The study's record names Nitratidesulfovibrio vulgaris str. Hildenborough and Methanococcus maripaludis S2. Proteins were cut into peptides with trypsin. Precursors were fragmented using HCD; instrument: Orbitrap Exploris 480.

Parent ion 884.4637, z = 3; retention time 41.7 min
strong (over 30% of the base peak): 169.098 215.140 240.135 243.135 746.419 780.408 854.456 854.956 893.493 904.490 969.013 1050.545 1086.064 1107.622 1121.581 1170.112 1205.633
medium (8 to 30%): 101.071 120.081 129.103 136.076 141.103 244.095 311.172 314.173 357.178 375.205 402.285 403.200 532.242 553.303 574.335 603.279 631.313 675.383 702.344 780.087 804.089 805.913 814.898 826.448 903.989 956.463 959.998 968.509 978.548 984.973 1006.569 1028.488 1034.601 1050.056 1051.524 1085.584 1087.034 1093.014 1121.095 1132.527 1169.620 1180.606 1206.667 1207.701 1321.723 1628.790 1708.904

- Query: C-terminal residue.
  It is lysine (K).

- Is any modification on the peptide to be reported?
  No reportable modification.

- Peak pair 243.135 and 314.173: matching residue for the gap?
  Observed 71.038, residue mass 71.037, matched to alanine (A).

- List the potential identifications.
  LEAPAAYEVGSELDVTLFATGDRVK
Estimated confidence: 99%

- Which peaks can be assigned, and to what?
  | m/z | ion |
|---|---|
| 402.29 | y3 |
| 574.34 | y5 |
| 675.38 | y6 |
| 746.42 | y7 |
| 893.49 | y8 |
| 1006.57 | y9 |
| 1107.62 | y10 |
| 1321.72 | y12 |
| 854.46 | y16++ |
| 903.99 | y17++ |
| 968.51 | y18++ |
| 1050.06 | y19++ |
| 1169.62 | y22++ |
| 243.14 | b2 |
| 314.17 | b3 |
| 553.30 | b6 |
| 129.10 | y1-H2O |
| 960.00 | y18-NH3++ |
| 215.14 | a2 |
| 240.14 | internal APA |
| 311.17 | internal APAA |
| 403.20 | internal PAAY |
| 532.24 | internal PAAYE |
| 631.31 | internal PAAYEV |
| 120.08 | imm F |
| 136.08 | imm Y |
| 854.96 | y16++ isotope |
| 969.01 | y18++ isotope |

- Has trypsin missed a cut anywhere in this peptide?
  n = 1; after R23.

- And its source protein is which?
  Large ribosomal subunit protein uL3 (rplC, Q72CI0, Nitratidesulfovibrio vulgaris), residues 87 to 111.

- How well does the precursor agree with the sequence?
  The expected m/z is 884.4569, making the error +7.6 ppm.

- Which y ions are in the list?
  y3, y5, y6, y7, y8, y9, y10, y12, y16, y17, y18, y19 and y22.